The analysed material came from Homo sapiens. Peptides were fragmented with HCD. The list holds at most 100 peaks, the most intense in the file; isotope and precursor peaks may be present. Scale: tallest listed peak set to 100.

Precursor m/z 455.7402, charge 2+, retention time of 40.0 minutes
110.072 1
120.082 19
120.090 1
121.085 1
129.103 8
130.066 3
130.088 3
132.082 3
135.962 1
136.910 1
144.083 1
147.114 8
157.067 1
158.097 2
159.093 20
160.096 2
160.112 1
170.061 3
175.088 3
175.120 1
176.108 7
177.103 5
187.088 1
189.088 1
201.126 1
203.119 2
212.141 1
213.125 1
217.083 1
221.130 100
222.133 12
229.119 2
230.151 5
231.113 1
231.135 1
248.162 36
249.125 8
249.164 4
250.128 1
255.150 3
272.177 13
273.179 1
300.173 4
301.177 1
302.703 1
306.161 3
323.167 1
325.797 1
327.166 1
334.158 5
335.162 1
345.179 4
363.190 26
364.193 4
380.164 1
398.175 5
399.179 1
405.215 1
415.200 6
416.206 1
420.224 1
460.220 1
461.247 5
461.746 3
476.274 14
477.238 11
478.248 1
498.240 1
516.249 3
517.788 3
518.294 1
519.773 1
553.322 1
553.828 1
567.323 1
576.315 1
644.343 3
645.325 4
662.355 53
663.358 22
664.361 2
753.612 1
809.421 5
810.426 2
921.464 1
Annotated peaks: imm(F) (120.082); imm(F) iso1 (121.085); y1-H2O (129.103); y1-NH3 (130.088); y1 (147.114); imm(W) (159.093); imm(W) iso1 (160.096); int DT-CO (189.088); int ID-CO (201.126); int DT (217.083); a2 (221.130); a2 iso1 (222.133); int ID (229.119); y2-H2O (230.151); b2-H2O (231.113); y2-NH3 (231.135); y2 (248.162); b2 (249.125); y2 iso1 (249.164); b2 iso1 (250.128); int WI-CO (272.177); int WI-CO iso1 (273.179); int WI (300.173); int WI iso1 (301.177); int FW-CO (306.161); y5-NH3^2 (323.167); int FW (334.158); int FW iso1 (335.162); y3-H2O (345.179); y3 (363.190); y3 iso1 (364.193); y6^2 (405.215); int WID (415.200); int WID iso1 (416.206); y4 (476.274); int WIDT (516.249); y5-H2O (644.343); y5-NH3 (645.325); y5 (662.355); y5 iso1 (663.358); y5 iso2 (664.361); y6 (809.421); y6 iso1 (810.426)
Best candidate: TFWIDTK
Probability: 99%
Chemical formula: C44H63N9O12
Cleavages seen: 6 of 6
Source protein: Metaxin-1 (MTX1, Q13505)
Species: Homo sapiens
Precursor neutral mass: 909.466 Da
Stretches of unproven order: none